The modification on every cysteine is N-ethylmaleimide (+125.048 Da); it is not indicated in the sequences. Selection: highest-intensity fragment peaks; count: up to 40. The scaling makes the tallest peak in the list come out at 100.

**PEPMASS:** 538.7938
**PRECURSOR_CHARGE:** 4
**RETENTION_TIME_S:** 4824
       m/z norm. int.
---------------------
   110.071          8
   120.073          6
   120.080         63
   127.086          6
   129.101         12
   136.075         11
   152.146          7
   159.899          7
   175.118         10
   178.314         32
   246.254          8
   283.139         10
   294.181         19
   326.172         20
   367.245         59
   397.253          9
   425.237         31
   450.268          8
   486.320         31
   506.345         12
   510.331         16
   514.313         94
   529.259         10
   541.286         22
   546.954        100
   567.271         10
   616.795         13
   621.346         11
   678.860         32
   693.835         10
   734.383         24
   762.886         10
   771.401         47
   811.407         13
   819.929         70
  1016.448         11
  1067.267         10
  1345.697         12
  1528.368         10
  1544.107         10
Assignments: 294.181 (y(2) +FK), 621.346 (y(10)++), 678.860 (y(11)++ +D), 771.401 (y(13)++ +GQ), 819.929 (y(14)++ +P), 546.954 (y(14)+++), 367.245 (b(3) +RPI), 514.313 (b(4) +F), 129.101 (y(1)-H2O), 734.383 (y(12)-NH3++), 762.886 (y(13)-NH3++), 811.407 (y(14)-NH3++), 175.118 (b(3)-H2O++), 486.320 (a(4)), 283.139 (int PGQ), 110.071 (imm H), 120.080 (imm F)
Proposed peptide: RPIFPGQDEIHQLDVIFK
Confidence: fairly confident, 90%
Other candidates: -
Elemental formula: C100H154N26O27
Error: -0.7 ppm
Matched intensity: 68%
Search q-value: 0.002
Order not fixed by the main ion series: R1-I3, G6-Q7, E9-I16, F17-K18

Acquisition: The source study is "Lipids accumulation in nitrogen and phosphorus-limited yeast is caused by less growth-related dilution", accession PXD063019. Species in the dataset: Yarrowia lipolytica and Rhodotorula toruloides. Experimental condition: strain: IFO0880; material: cells; method: label-free data-dependent acquisition, Orbitrap Fusion Lumos. Protein cleavage by trypsin. The method of fragmentation was HCD.